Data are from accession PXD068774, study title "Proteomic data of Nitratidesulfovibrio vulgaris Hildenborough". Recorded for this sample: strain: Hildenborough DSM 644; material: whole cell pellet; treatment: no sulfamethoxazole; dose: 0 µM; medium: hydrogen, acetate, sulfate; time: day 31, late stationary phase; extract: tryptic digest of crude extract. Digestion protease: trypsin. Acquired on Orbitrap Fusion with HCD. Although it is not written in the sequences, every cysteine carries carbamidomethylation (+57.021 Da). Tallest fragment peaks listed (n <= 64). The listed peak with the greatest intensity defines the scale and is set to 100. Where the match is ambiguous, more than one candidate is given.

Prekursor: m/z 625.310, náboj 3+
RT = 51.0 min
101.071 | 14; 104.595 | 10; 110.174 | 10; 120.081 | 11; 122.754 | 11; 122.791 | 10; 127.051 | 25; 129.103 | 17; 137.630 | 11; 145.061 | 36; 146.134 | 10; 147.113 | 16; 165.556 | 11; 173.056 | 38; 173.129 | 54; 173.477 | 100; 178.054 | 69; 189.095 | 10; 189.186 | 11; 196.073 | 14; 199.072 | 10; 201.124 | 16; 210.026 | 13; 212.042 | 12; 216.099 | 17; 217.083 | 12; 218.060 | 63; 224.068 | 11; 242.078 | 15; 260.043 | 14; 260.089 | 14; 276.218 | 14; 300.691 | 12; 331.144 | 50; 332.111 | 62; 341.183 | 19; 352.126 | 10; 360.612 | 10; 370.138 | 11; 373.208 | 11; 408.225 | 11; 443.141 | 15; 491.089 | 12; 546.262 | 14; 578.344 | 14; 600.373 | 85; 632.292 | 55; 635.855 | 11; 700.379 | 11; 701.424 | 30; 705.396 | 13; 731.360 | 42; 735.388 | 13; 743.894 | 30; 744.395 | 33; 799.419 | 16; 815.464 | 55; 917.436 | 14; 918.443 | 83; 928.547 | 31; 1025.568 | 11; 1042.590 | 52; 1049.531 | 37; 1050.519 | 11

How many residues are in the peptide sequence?
It has 17 residues.

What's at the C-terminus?
Lysine [K].

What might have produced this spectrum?
DGSQSEDINLNTPDKLK
Reliability: very strong, 99%

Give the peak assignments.
101.071: imm. Q | 129.103: y1-H2O | 145.061: a2 | 147.113: y1 | 173.056: b2 | 242.078: b3-H2O | 260.089: b3 | 300.691: y5++ | 332.111: int SED | 341.183: int PDK | 370.138: b4-H2O | 578.344: y10++ | 600.373: y5 | 635.855: y11++ | 700.379: y12++ | 701.424: y6 | 735.388: y13-NH3++ | 743.894: y13++ | 744.395: y13++ isotope | 799.419: y14-NH3++ | 815.464: y7 | 928.547: y8 | 1025.568: y9-NH3 | 1042.590: y9

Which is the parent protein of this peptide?
Citramalate synthase (DVU_1914, Q72AS7), residues 14 to 30.

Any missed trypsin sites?
1 (after K15).

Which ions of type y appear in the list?
y1, y5, y6, y7, y8, y9, y10, y11, y12 and y13.